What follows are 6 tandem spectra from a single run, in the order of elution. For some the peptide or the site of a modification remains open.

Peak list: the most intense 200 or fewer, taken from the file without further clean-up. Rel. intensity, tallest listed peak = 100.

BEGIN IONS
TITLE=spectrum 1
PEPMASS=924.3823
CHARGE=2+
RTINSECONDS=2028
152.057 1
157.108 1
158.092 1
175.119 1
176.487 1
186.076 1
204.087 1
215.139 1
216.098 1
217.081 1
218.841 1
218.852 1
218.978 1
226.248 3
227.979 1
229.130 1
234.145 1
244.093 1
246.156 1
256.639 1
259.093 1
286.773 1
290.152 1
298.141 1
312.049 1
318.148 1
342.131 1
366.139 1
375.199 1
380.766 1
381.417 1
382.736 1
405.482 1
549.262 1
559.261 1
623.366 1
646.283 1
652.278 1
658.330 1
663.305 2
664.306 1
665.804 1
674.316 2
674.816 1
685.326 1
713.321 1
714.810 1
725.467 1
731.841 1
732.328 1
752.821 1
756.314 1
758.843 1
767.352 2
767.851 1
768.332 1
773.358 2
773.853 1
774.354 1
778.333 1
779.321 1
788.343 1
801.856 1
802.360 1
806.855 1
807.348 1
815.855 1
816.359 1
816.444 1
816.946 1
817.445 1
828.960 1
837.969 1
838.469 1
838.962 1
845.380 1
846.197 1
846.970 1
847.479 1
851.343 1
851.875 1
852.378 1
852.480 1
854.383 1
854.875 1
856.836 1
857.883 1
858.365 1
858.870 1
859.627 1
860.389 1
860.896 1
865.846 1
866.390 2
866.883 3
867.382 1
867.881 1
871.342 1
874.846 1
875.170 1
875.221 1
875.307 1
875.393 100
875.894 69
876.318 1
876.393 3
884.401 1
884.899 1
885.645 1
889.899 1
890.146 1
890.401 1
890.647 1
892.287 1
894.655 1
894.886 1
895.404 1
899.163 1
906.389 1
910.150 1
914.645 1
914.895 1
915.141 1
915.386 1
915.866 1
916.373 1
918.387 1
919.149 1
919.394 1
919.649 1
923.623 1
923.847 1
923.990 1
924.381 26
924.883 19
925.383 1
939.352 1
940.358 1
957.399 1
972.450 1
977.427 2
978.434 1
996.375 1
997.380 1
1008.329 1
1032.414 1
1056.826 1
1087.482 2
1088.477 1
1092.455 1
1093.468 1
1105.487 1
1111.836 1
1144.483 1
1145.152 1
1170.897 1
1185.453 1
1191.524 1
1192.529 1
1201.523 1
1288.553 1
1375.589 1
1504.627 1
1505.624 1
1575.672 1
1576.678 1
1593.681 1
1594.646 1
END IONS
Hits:
1. FS[Phospho]ADRVDAQDNSSEAR: 0.90
Monoisotopic mass: 1846.7483 Da
Fragment annotation:
  175.119 y1
  246.156 y2
  375.199 y3
  549.262 y5
  663.305 y6
  778.333 y7
  906.389 y8
  977.427 y9
  1092.455 y10
  1191.524 y11
  674.316 y12(2+)
  767.352 y14(2+)
  756.314 b6
  871.342 b7
  1185.453 b10
  157.108 y1-H2O
  158.092 y1-NH3
  229.130 y2-NH3
  646.283 y6-NH3
  665.804 y12-NH3(2+)
  801.856 y15-H3PO4(2+)
  559.261 b5-H3PO4
  658.330 b6-H3PO4
  773.358 b7-H3PO4
  972.450 b9-H3PO4
  1087.482 b10-H3PO4
  1201.523 b11-H3PO4
  1288.553 b12-H3PO4
  1375.589 b13-H3PO4
  1504.627 b14-H3PO4
  752.821 b14-H3PO4(2+)
  1575.672 b15-H3PO4
  788.343 b15-H3PO4(2+)
  875.393 p-H3PO4(2+)
  915.866 p-NH3(2+)
  924.381 p(2+)
  216.098 internal QD-CO
  217.081 internal SE
  244.093 internal QD
  664.306 y6 M+1
  674.816 y12(2+) M+1
  767.851 y14(2+) M+1
  774.354 b7-H3PO4 M+1
  802.360 y15-H3PO4(2+) M+1
  875.894 p-H3PO4(2+) M+1
  876.393 p-H3PO4(2+) M+2
  916.373 p-NH3(2+) M+1
  924.883 p(2+) M+1
  925.383 p(2+) M+2
  978.434 y9 M+1
  1088.477 b10-H3PO4 M+1
  1093.468 y10 M+1
  1192.529 y11 M+1
  1505.624 b14-H3PO4 M+1
  1576.678 b15-H3PO4 M+1

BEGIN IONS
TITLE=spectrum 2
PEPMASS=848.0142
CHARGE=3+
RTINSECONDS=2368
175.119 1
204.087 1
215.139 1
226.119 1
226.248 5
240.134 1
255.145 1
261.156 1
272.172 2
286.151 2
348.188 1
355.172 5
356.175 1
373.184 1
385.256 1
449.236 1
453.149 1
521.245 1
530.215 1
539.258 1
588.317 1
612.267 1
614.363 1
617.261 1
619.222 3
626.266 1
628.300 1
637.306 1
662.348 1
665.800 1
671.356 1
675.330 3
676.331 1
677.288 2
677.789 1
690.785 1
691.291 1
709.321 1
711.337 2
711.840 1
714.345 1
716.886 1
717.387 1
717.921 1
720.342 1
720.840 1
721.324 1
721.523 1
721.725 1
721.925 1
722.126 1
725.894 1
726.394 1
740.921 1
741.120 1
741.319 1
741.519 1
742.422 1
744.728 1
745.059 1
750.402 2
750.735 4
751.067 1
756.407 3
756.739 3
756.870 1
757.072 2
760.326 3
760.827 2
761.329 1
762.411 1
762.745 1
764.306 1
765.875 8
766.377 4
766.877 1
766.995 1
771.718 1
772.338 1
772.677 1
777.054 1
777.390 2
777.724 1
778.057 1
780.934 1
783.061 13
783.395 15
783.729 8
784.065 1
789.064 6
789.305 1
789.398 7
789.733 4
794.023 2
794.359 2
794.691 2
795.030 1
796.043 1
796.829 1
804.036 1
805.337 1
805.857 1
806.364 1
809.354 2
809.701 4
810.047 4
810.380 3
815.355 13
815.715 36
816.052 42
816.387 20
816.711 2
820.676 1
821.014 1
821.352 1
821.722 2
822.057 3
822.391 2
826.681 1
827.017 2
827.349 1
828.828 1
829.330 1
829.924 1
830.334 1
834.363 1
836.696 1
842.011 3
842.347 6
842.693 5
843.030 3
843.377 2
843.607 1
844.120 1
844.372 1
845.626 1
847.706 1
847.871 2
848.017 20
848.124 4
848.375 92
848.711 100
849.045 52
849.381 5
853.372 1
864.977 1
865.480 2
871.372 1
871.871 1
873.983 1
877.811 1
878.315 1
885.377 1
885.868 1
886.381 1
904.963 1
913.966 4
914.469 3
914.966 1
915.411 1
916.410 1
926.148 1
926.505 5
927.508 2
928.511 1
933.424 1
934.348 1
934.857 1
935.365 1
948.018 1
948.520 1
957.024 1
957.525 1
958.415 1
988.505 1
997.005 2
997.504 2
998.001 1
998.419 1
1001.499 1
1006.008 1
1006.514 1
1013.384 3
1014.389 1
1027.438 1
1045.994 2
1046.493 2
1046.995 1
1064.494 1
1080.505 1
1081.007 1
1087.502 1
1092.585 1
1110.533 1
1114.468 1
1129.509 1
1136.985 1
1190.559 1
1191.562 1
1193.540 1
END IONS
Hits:
1. EDREALEDS[Phospho]SHEM[Oxidation]EIPETSNK: 0.75
2. EDREALEDSS[Phospho]HEM[Oxidation]EIPETSNK: 0.25
Too few site-determining ions to place the modification firmly.
Fragment annotation, taking the likeliest candidate:
  261.156 y2
  348.188 y3
  449.236 y4
  675.330 y6
  1064.494 y9
  1193.540 y10
  665.800 y11(2+)
  709.321 y12(2+)
  530.215 b4
  714.345 b6
  843.377 b7
  958.415 b8
  877.811 b14(2+)
  934.348 b15(2+)
  1027.438 b9-H3PO4
  1114.468 b10-H3PO4
  626.266 b11-H3PO4(2+)
  690.785 b12-H3PO4(2+)
  764.306 b13-H3PO4(2+)
  828.828 b14-H3PO4(2+)
  885.377 b15-H3PO4(2+)
  998.419 b17-H3PO4(2+)
  373.184 a3
  815.355 p-H3PO4(3+)
  826.681 p-CH4SO(3+)
  842.011 p-H2O(3+)
  842.347 p-NH3(3+)
  848.017 p(3+)
  676.331 y6 M+1
  691.291 b12-H3PO4(2+) M+1
  827.017 p-CH4SO(3+) M+1
  827.349 p-CH4SO(3+) M+2
  829.330 b14-H3PO4(2+) M+1
  878.315 b14(2+) M+1
  934.857 b15(2+) M+1
  935.365 b15(2+) M+2

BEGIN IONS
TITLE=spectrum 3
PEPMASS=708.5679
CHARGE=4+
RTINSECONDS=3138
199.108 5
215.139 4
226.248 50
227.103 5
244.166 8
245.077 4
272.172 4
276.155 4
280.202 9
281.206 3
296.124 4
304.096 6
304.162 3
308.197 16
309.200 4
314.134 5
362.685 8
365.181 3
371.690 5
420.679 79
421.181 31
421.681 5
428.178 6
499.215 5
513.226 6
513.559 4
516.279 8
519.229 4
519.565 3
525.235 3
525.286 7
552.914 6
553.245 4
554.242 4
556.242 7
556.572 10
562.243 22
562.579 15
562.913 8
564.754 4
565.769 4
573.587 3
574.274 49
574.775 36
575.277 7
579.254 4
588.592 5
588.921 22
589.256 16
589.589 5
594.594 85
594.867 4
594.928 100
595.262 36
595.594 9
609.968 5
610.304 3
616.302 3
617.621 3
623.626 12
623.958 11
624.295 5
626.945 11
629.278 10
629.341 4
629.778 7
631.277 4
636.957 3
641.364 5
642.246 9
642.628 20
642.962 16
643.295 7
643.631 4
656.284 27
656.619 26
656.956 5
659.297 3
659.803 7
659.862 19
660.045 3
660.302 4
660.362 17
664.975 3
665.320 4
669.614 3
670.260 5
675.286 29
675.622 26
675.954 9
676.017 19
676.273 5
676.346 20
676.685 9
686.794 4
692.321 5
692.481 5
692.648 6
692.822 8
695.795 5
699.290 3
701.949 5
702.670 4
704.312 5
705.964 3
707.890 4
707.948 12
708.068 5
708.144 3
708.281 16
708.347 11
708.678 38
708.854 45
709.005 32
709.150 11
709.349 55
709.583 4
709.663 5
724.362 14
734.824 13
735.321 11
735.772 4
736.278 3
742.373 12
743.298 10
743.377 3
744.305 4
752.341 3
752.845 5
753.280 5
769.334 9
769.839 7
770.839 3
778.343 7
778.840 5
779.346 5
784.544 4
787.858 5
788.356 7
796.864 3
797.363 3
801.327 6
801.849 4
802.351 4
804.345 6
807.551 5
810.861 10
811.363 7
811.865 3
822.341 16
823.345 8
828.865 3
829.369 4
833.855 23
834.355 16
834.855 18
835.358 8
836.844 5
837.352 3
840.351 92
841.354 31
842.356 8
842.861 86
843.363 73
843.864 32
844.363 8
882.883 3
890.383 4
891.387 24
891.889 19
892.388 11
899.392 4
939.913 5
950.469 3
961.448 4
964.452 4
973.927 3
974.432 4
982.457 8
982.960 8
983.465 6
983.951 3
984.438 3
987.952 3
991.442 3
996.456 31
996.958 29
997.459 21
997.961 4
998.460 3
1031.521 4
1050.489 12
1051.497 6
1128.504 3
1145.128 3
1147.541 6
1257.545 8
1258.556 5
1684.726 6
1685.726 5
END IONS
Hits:
1. [Acetyl]-M[Oxidation]NLHGVSGHHEPNSEPPIPTGSSS[Phospho]PK: 0.60
2. [Acetyl]-M[Oxidation]NLHGVSGHHEPNSEPPIPTGSS[Phospho]SPK: 0.15
3. [Acetyl]-M[Oxidation]NLHGVSGHHEPNSEPPIPTGS[Phospho]SSPK: 0.10
Too few site-determining ions to place the modification firmly.
Fragment annotation, taking the likeliest candidate:
  244.166 y2
  642.246 y6
  743.298 y7
  840.351 y8
  420.679 y8(2+)
  1050.489 y10
  1147.541 y11
  574.274 y11(2+)
  787.858 y15(2+)
  304.096 b2
  991.442 b9
  1128.504 b10
  564.754 b10(2+)
  1257.545 b11
  629.278 b11(2+)
  734.824 b13(2+)
  778.343 b14(2+)
  519.229 b14(3+)
  1684.726 b15
  842.861 b15(2+)
  562.243 b15(3+)
  891.387 b16(2+)
  594.594 b16(3+)
  939.913 b17(2+)
  626.945 b17(3+)
  996.456 b18(2+)
  742.373 y8-H3PO4
  822.341 y8-H2O
  371.690 y8-H3PO4(2+)
  525.286 y11-H3PO4(2+)
  692.321 b6-H2O
  556.242 b10-NH3(2+)
  769.334 b14-H2O(2+)
  833.855 b15-H2O(2+)
  704.312 p-NH3(4+)
  199.108 internal PT
  227.103 internal EP
  296.124 internal SEP-H2O
  308.197 internal PPI
  314.134 internal SEP
  428.178 internal EPNS
  309.200 internal PPI M+1
  421.181 y8(2+) M+1
  421.681 y8(2+) M+2
  519.565 b14(3+) M+1
  562.579 b15(3+) M+1
  562.913 b15(3+) M+2
  574.775 y11(2+) M+1
  575.277 y11(2+) M+2
  594.928 b16(3+) M+1
  595.262 b16(3+) M+2
  595.594 b16(3+) M+3
  629.778 b11(2+) M+1
  735.321 b13(2+) M+1
  743.377 y8-H3PO4 M+1
  744.305 y7 M+1
  769.839 b14-H2O(2+) M+1
  778.840 b14(2+) M+1
  779.346 b14(2+) M+2
  788.356 y15(2+) M+1
  823.345 y8-H2O M+1
  834.355 b15-H2O(2+) M+1
  834.855 b15-H2O(2+) M+2
  835.358 b15-H2O(2+) M+3
  841.354 y8 M+1
  842.356 y8 M+2
  843.363 b15(2+) M+1
  843.864 b15(2+) M+2
  844.363 b15(2+) M+3
  891.889 b16(2+) M+1
  892.388 b16(2+) M+2
  996.958 b18(2+) M+1
  997.459 b18(2+) M+2
  997.961 b18(2+) M+3
  1051.497 y10 M+1
  1258.556 b11 M+1
  1685.726 b15 M+1

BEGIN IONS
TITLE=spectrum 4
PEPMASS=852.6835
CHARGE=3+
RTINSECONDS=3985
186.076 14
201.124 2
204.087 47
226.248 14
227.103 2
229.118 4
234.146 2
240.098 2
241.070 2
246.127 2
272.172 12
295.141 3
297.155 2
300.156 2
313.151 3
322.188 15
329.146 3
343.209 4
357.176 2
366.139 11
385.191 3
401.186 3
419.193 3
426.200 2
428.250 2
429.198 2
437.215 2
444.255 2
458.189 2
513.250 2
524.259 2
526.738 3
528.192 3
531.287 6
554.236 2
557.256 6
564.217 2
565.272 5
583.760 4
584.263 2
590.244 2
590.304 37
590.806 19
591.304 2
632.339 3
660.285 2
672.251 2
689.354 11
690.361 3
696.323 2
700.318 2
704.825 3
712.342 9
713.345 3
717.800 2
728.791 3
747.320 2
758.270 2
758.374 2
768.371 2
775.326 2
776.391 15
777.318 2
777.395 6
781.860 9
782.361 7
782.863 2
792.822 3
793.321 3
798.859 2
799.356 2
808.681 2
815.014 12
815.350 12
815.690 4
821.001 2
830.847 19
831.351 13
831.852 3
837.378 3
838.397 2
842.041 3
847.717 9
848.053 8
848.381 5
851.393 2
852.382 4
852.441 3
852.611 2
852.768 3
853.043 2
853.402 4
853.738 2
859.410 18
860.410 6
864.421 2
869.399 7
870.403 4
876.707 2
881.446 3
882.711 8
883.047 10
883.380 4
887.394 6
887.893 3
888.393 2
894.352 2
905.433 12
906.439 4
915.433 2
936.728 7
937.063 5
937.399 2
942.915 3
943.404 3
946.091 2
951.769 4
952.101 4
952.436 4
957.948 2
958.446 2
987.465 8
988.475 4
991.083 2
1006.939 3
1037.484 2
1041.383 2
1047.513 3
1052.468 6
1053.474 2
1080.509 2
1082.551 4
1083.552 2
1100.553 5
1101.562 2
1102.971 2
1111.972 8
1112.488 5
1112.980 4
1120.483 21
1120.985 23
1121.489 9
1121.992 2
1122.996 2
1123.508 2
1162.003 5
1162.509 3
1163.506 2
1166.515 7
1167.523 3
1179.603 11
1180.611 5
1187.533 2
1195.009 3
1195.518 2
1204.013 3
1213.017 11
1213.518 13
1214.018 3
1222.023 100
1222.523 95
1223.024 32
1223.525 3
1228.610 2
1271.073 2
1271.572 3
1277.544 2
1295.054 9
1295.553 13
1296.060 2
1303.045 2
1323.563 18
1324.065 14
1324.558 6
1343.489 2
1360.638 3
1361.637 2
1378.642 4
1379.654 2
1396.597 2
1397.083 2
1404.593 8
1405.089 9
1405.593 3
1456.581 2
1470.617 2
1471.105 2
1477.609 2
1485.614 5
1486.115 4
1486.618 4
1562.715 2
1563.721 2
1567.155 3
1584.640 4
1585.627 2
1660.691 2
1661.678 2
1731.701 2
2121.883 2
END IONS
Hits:
1. AMS[Phospho]LQM[Oxidation]DSTSLENM[Oxidation]ESGTSTAPR: 0.40
2. AM[Oxidation]S[Phospho]LQMDSTSLENM[Oxidation]ESGTSTAPR: 0.35
3. AMSLQM[Oxidation]DS[Phospho]TSLENM[Oxidation]ESGTSTAPR: 0.05
4. AMSLQM[Oxidation]DSTS[Phospho]LENM[Oxidation]ESGTSTAPR: 0.05
5. other: 0.15
Too few site-determining ions to place the modification firmly.
Fragment annotation, taking the likeliest candidate:
  272.172 y2
  343.209 y3
  444.255 y4
  531.287 y5
  632.339 y6
  689.354 y7
  776.391 y8
  905.433 y9
  1052.468 y10
  526.738 y10(2+)
  1166.515 y11
  583.760 y11(2+)
  704.825 y13(2+)
  798.859 y15(2+)
  758.270 b6
  758.374 y8-H2O
  988.475 y10-CH4SO
  1277.544 y12-H2O
  385.191 b4-H3PO4
  513.250 b5-H3PO4
  660.285 b6-H3PO4
  831.351 p-CH4SO(3+)
  584.263 y11(2+) M+1
  690.361 y7 M+1
  777.395 y8 M+1
  799.356 y15(2+) M+1
  906.439 y9 M+1
  1053.474 y10 M+1
  1167.523 y11 M+1

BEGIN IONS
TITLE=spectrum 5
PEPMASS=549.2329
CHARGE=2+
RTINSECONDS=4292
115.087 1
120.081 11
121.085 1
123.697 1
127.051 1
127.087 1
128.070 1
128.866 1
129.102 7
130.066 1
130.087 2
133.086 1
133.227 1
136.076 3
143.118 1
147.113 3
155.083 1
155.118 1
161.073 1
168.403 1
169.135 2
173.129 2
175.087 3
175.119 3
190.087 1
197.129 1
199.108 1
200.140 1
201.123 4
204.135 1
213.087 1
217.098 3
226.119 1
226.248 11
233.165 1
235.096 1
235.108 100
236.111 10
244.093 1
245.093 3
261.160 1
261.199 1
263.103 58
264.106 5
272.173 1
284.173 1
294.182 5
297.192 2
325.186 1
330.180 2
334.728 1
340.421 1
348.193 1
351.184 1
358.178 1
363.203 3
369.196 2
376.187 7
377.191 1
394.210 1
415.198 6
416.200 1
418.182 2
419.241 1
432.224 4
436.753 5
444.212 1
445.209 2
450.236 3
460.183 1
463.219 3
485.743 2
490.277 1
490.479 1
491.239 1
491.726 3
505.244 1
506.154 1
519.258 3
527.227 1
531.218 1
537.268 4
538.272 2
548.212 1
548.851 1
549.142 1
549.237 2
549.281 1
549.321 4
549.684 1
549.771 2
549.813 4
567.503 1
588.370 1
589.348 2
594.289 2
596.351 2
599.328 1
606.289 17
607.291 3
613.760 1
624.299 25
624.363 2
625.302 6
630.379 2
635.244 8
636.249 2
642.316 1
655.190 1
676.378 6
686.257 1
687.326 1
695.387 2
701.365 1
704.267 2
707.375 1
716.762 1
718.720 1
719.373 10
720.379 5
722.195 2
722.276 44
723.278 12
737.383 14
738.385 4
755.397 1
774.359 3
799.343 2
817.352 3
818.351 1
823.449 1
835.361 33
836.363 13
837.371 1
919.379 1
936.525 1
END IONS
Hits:
1. DFLSSSS[Phospho]FK: 0.60
2. DFLSSS[Phospho]SFK: 0.30
3. DFLSS[Phospho]SSFK: 0.10
Too few site-determining ions to place the modification firmly.
Fragment annotation, taking the likeliest candidate:
  147.113 y1
  294.182 y2
  635.244 y5
  722.276 y6
  835.361 y7
  418.182 y7(2+)
  263.103 b2
  376.187 b3
  463.219 b4
  129.102 y1-H2O
  130.087 y1-NH3
  363.203 y3-H3PO4
  450.236 y4-H3PO4
  537.268 y5-H3PO4
  624.299 y6-H3PO4
  704.267 y6-H2O
  737.383 y7-H3PO4
  817.352 y7-H2O
  369.196 y7-H3PO4(2+)
  245.093 b2-H2O
  358.178 b3-H2O
  445.209 b4-H2O
  235.108 a2
  348.193 a3
  173.129 internal LS-CO
  201.123 internal LS
  233.165 internal FL-CO
  261.160 internal FL
  120.081 immonium F
  121.085 immonium F M+1
  236.111 a2 M+1
  264.106 b2 M+1
  377.191 b3 M+1
  538.272 y5-H3PO4 M+1
  625.302 y6-H3PO4 M+1
  636.249 y5 M+1
  723.278 y6 M+1
  738.385 y7-H3PO4 M+1
  818.351 y7-H2O M+1
  836.363 y7 M+1
  837.371 y7 M+2

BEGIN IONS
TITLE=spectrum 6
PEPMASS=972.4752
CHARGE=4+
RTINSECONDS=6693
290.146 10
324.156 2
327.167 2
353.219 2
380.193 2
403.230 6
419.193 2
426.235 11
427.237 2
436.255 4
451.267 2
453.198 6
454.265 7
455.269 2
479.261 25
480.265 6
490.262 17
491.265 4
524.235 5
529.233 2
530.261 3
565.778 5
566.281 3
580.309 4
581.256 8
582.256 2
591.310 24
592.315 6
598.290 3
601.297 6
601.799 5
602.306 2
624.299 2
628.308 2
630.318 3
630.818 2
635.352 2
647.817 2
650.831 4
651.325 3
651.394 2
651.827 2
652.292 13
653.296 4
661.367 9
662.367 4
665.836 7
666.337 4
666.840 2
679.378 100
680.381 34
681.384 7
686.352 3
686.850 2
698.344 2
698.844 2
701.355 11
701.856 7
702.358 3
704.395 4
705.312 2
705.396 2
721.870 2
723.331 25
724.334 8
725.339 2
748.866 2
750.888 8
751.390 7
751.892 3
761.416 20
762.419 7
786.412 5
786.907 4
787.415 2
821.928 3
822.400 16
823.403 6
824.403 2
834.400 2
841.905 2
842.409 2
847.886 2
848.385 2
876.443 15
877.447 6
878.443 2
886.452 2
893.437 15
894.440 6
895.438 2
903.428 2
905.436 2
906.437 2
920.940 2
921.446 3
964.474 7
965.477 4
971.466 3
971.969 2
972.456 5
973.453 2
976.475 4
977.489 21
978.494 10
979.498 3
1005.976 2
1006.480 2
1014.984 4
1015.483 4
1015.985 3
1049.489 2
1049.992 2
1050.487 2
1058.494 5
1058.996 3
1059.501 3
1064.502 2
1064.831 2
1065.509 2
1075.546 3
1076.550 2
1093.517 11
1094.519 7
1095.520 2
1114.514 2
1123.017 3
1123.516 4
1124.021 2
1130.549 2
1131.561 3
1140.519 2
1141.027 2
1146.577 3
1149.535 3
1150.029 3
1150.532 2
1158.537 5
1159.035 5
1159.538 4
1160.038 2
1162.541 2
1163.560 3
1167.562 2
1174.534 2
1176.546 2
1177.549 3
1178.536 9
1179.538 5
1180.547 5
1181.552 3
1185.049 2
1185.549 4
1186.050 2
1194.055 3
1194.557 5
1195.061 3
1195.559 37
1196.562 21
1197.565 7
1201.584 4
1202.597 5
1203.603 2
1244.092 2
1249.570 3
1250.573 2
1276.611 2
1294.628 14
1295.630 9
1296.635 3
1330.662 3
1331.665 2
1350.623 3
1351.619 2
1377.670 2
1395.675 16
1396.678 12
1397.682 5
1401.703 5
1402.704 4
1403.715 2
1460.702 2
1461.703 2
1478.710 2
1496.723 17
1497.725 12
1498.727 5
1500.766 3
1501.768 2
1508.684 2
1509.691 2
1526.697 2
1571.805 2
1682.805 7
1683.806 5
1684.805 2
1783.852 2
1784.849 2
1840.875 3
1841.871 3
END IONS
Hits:
1. M[Oxidation]S[Phospho]VGLKVSAFLHPTLALS[Phospho]SRDVSLSSSSSSLYLDR: 0.35
2. M[Oxidation]S[Phospho]VGLKVSAFLHPTLALSS[Phospho]RDVSLSSSSSSLYLDR: 0.30
3. M[Oxidation]SVGLKVS[Phospho]AFLHPTLALS[Phospho]SRDVSLSSSSSSLYLDR: 0.10
4. M[Oxidation]SVGLKVS[Phospho]AFLHPTLALSS[Phospho]RDVSLSSSSSSLYLDR: 0.10
5. other: 0.15
Too few site-determining ions to place the modification firmly.
Fragment annotation, taking the likeliest candidate:
  290.146 y2
  403.230 y3
  679.378 y5
  1201.584 y11
  601.297 y11(2+)
  1401.703 y13
  701.355 y13(2+)
  1500.766 y14
  750.888 y14(2+)
  886.452 y16(2+)
  591.310 y16(3+)
  1014.984 b18(2+)
  1058.494 b19(2+)
  1194.055 b21(2+)
  661.367 y5-H2O
  1840.875 y17-H2O
  920.940 y17-H2O(2+)
  921.446 y17-NH3(2+)
  964.474 y18-H3PO4(2+)
  1377.670 y25-NH3(2+)
  1005.976 b18-H2O(2+)
  1049.489 b19-H2O(2+)
  1185.049 b21-H2O(2+)
  1185.549 b21-NH3(2+)
  601.799 y11(2+) M+1
  602.306 y11(2+) M+2
  662.367 y5-H2O M+1
  680.381 y5 M+1
  681.384 y5 M+2
  701.856 y13(2+) M+1
  702.358 y13(2+) M+2
  751.390 y14(2+) M+1
  751.892 y14(2+) M+2
  1006.480 b18-H2O(2+) M+1
  1015.483 b18(2+) M+1
  1015.985 b18(2+) M+2
  1049.992 b19-H2O(2+) M+1
  1050.487 b19-H2O(2+) M+2
  1058.996 b19(2+) M+1
  1059.501 b19(2+) M+2
  1186.050 b21-NH3(2+) M+1
  1194.557 b21(2+) M+1
  1195.061 b21(2+) M+2
  1202.597 y11 M+1
  1203.603 y11 M+2
  1402.704 y13 M+1
  1403.715 y13 M+2
  1501.768 y14 M+1
  1841.871 y17-H2O M+1

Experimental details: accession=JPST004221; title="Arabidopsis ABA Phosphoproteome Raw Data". The sample was taken from Arabidopsis thaliana. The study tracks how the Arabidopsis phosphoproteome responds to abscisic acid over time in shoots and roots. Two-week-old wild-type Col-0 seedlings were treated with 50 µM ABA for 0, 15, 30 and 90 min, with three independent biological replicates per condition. Experimental condition: strain: Col-0; genotype: wild type; material: shoot; treatment: abscisic acid (ABA); dose: 50 µM; time: 90 min; extract: phosphopeptide enrichment (HAMMOC). Proteins were proteolysed with trypsin. Peptides were fragmented with HCD and the spectra were recorded on Q Exactive.